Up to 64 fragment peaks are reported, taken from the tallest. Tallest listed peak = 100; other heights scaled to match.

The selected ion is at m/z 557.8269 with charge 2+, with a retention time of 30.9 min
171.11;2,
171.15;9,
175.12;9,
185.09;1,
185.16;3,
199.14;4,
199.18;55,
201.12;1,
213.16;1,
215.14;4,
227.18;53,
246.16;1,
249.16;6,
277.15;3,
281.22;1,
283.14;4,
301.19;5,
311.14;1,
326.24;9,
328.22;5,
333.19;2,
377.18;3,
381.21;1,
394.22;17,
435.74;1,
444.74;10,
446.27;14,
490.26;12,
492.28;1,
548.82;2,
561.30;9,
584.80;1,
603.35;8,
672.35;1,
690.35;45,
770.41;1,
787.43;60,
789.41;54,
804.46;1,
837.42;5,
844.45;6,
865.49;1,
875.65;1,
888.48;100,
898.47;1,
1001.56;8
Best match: LLVVEDLSAR [near certain, 99%]
PTMs: none
Calculated mass: 1113.6394 Da
Precursor error: -0.1 ppm
Share of listed intensity explained: 72%
Bonds covered: 9 of 9
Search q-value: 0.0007
Marked peaks: 171.15 internal-VV-CO; 175.12 y1; 185.16 internal-LV-CO; 199.14 internal-VV; 199.18 a2; 201.12 internal-LS; 213.16 internal-LV; 227.18 b2; 246.16 y2; 326.24 b3; 333.19 y3; 435.74 y8-H2O++; 444.74 y8++; 446.27 y4; 492.28 y9-H2O++; 548.82 precursor-H2O++; 561.30 y5; 690.35 y6; 789.41 y7; 888.48 y8; 1001.56 y9

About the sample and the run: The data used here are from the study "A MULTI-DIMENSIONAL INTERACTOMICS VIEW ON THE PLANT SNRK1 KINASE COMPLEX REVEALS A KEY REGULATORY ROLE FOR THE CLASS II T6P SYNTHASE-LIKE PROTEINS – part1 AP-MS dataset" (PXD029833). The biological material was derived from Arabidopsis thaliana. The protease here was trypsin.